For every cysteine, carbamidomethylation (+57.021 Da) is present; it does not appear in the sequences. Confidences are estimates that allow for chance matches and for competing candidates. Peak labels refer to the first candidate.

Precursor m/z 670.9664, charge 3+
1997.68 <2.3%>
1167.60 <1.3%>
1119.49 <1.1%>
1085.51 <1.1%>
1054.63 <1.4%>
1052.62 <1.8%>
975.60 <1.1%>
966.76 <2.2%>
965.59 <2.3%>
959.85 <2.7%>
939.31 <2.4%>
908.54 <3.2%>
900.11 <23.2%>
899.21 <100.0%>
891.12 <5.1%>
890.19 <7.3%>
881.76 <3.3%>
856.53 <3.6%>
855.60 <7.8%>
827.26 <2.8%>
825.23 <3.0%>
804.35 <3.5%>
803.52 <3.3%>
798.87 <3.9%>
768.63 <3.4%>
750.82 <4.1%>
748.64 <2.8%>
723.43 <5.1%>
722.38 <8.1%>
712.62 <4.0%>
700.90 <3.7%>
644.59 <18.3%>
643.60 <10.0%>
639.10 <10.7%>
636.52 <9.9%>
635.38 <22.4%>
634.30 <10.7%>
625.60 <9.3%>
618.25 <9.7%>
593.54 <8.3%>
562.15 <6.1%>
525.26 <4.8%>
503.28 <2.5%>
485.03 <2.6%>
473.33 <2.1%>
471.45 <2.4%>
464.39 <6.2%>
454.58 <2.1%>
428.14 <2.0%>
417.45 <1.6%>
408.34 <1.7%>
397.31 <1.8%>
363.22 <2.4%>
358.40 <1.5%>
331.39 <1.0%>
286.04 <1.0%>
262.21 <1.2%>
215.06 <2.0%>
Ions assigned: 215.06 (b2+) | 262.21 (y2+) | 363.22 (y3+) | 464.39 (y4+) | 471.45 (b9-H2O++) | 473.33 (b5+) | 593.54 (y5+) | 700.90 (b14-H2O++) | 712.62 (y13++) | 722.38 (y6+) | 803.52 (a8+) | 825.23 (b16++) | 827.26 (y15++) | 855.60 (y16++) | 890.19 (y17-H2O++) | 899.21 (y17++) | 908.54 (y8+) | 965.59 (y9+) | 1052.62 (y10+)
Call: TLSGNDKDQSGGEEETTSR [99%]
Mods: none
Theoretical neutral mass: 2009.8774 Da
Error: -0.0 ppm
Explained intensity: 46%
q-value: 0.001
Observed mass: 2009.877 Da
Order not fixed by the main ion series: T1-L2, K7-Q9, G12-E13, S18-R19

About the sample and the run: Sampled organism(s): Arabidopsis thaliana. Protease for the digest: trypsin. Source instrument: LTQ Orbitrap Velos. Fragment masses are of low resolution, good to about 0.5 m/z.